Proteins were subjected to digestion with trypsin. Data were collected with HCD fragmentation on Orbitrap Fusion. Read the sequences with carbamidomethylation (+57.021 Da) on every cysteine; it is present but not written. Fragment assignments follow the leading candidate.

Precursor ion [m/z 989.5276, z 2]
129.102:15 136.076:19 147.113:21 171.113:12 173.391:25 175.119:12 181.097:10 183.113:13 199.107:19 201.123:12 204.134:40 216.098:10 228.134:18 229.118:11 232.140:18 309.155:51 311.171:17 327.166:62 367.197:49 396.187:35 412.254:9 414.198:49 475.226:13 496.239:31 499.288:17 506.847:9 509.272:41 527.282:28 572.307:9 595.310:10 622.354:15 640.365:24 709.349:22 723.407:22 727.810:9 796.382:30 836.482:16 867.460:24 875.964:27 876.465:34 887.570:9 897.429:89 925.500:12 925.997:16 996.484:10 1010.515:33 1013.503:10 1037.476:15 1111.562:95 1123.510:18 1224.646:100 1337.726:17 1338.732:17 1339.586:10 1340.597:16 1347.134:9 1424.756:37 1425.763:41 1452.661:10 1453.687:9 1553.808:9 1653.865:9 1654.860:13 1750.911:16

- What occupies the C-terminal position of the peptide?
  Lysine, K.

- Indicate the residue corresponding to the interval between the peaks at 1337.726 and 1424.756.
  They sit 87.030 apart, and that matches serine (S) (residue mass 87.032).

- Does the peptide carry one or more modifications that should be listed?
  No modification to report.

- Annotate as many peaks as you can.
  129.102: y(1)-H2O; 136.076: immonium Y; 147.113: y(1); 171.113: internal-AV; 181.097: internal-PT-H2O; 183.113: internal-SI-H2O; 199.107: internal-PT; 201.123: internal-SI; 204.134: y(2); 216.098: internal-QS; 228.134: b(3); 229.118: internal-VE; 309.155: internal-PTQ-H2O; 327.166: internal-PTQ; 367.197: y(3); 414.198: internal-PTQS; 496.239: y(4); 527.282: internal-PTQSI; 595.310: y(5); 640.365: internal-PTQSIL; 709.349: y(6); 796.382: y(7); 875.964: y(16)^2+; 876.465: y(16)^2+ isotope; 897.429: y(8); 925.500: y(17)^2+; 925.997: y(17)^2+ isotope; 1010.515: y(9); 1111.562: y(10); 1224.646: y(11); 1337.726: y(12); 1338.732: y(12) isotope; 1424.756: y(13); 1425.763: y(13) isotope; 1653.865: y(15); 1654.860: y(15) isotope; 1750.911: y(16)

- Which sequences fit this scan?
    GAVPTQSILTITSNVEYGK, high, 99%

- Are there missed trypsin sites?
  No, none.

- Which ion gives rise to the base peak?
  m/z 1224.646 is identified as y(11), representing the last 11 residues (LTITSNVEYGK), charge 1+.